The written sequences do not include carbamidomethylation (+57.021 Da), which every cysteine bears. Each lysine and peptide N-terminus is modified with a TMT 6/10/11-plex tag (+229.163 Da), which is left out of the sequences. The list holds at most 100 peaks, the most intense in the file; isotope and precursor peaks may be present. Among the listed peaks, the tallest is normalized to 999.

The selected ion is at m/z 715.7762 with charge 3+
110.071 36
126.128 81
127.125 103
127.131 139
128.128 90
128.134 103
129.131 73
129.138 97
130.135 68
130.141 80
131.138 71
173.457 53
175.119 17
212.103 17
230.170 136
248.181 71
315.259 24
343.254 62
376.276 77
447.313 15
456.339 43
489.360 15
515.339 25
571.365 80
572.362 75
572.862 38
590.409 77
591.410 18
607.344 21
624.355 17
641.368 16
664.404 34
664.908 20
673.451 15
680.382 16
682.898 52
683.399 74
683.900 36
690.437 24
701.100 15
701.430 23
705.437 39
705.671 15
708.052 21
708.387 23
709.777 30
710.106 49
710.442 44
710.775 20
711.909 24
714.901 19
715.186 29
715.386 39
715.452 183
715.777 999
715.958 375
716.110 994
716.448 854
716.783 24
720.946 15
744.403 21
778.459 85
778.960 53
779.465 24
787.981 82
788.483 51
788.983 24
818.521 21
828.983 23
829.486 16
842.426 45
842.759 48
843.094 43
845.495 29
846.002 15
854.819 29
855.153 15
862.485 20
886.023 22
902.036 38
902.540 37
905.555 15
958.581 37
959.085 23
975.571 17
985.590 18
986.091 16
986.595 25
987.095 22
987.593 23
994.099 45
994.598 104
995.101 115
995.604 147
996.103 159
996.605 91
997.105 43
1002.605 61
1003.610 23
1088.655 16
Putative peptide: LLDTKNPSLDTIK (0.99)
Theoretical neutral mass: 2144.3025 Da; Error: +2.0 ppm; From protein: Cilia- and flagella-associated protein 206 (CFAP206, Q8IYR0); Location: 70-82; Residues whose order the peaks leave open: T4-K5
Explained peaks:
715.777	precursor³⁺
716.110	precursor³⁺ M+1
716.448	precursor³⁺ M+2
127.131	tag reporter
230.170	cleaved tag
127.125	tag reporter
128.134	tag reporter
129.138	tag reporter
128.128	tag reporter
778.459	b10²⁺
787.981	y10²⁺
126.128	tag reporter
571.365	b3
130.141	tag reporter
376.276	y1
590.409	y3
129.131	tag reporter
131.138	tag reporter
130.135	tag reporter
343.254	b1
1002.605	y7
778.960	b10²⁺ M+1
788.483	y10²⁺ M+1
710.106	precursor-NH3³⁺
710.442	precursor-NH3³⁺ M+1
456.339	b2
705.437	y4
902.036	y12²⁺
902.540	y12²⁺ M+1
664.404	b8²⁺
709.777	precursor-H2O³⁺
845.495	y11²⁺
515.339	b5²⁺
315.259	a1
716.783	precursor³⁺ M+3
779.465	b10²⁺ M+2
788.983	y10²⁺ M+2
828.983	b11²⁺
1003.610	y7 M+1
818.521	y5
664.908	b8²⁺ M+1
710.775	precursor-NH3³⁺ M+2
591.410	y3 M+1
212.103	int. NP
829.486	b11²⁺ M+1
846.002	y11²⁺ M+1
720.946	b9²⁺
489.360	y2
905.555	y6

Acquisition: The biological material was derived from Homo sapiens. Proteolysis was carried out with trypsin. The instrument in this experiment was Orbitrap Fusion; ions were fragmented by HCD.